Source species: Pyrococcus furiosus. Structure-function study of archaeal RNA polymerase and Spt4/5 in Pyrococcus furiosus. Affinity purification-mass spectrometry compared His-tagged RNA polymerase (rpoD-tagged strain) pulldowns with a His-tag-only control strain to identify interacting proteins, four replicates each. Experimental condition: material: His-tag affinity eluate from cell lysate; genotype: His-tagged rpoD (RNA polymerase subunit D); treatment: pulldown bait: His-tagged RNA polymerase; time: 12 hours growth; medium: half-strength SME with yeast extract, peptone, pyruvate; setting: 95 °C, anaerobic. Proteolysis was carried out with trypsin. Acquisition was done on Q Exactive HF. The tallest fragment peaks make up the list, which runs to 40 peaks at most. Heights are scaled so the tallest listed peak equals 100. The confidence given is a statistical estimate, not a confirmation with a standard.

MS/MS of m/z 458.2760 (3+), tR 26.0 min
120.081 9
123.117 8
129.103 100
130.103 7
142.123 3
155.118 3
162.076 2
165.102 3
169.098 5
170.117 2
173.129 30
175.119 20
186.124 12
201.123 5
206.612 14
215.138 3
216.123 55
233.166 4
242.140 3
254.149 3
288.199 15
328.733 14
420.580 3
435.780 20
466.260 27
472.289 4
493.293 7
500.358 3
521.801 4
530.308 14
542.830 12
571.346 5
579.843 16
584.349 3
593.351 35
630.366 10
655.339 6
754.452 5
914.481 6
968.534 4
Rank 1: LTVKPNFRELR (confidence 0.99)
Modifications: none
Elemental formula: C62H105N19O16
Intensity explained: 22%
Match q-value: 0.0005
Source protein: Uncharacterized protein (PFDSM3638_02810, A0A5C0XNQ3)
Position in protein: 223-233
Protein's organism: Pyrococcus furiosus
Measured neutral mass: 1371.806 Da
Residues the ladder does not order: P5-L10
Peak labels:
120.081 9 imm F
123.117 8 ?
129.103 100 ?
130.103 7 ?
142.123 3 ?
155.118 3 ?
162.076 2 ?
165.102 3 ?
169.098 5 ?
170.117 2 ?
173.129 30 ?
175.119 20 y1
186.124 12 ?
201.123 5 ?
206.612 14 ?
215.138 3 b2
216.123 55 ?
233.166 4 ?
242.140 3 ?
254.149 3 ?
288.199 15 ?
328.733 14 ?
420.580 3 y10³⁺
435.780 20 ?
466.260 27 y7²⁺
472.289 4 ?
493.293 7 ?
500.358 3 ?
521.801 4 ?
530.308 14 y8²⁺
542.830 12 ?
571.346 5 ?
579.843 16 y9²⁺
584.349 3 ?
593.351 35 ?
630.366 10 y10²⁺
655.339 6 ?
754.452 5 ?
914.481 6 y7-NH3
968.534 4 ?